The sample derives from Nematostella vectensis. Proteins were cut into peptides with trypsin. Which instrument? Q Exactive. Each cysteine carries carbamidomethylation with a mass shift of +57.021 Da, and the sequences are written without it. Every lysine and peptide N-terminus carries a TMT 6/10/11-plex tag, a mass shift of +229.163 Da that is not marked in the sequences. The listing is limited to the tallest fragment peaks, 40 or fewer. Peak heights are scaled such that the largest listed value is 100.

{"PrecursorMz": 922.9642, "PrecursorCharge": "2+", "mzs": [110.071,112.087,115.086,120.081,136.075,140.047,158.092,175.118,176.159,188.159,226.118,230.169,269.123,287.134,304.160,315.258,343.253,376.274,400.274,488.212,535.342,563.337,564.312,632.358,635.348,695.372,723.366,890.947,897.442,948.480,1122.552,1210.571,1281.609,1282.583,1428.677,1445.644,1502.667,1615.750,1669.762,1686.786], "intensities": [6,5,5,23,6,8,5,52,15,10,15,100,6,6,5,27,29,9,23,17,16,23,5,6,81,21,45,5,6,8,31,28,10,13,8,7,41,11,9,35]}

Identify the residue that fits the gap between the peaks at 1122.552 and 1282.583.
That is a gap of 160.031, so it matches cysteine (C) with carbamidomethylation (residue mass 160.031).

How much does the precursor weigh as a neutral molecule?
1843.914 Da, which is the difference m/z − 1.00728 multiplied by 2.

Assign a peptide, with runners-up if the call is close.
IGYCPQFDAFIER
Chance of being right: 0.99
Alternatives: none close

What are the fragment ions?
{"imm(R-NH3)": 112.087, "imm(F)": 120.081, "imm(Y)": 136.075, "y1-NH3": 158.092, "y1": 175.118, "internal PQ": 226.118, "cleaved tag": 230.169, "y2-NH3": 287.134, "y2": 304.160, "a1": 315.258, "b1": 343.253, "b2": 400.274, "internal PQFD": 488.212, "a3": 535.342, "b3": 563.337, "y4": 564.312, "y5": 635.348, "a4": 695.372, "b4": 723.366, "y7": 897.442, "b6": 948.480, "y9": 1122.552, "b8": 1210.571, "b9": 1281.609, "y10": 1282.583, "b10": 1428.677, "y11": 1445.644, "y12": 1502.667}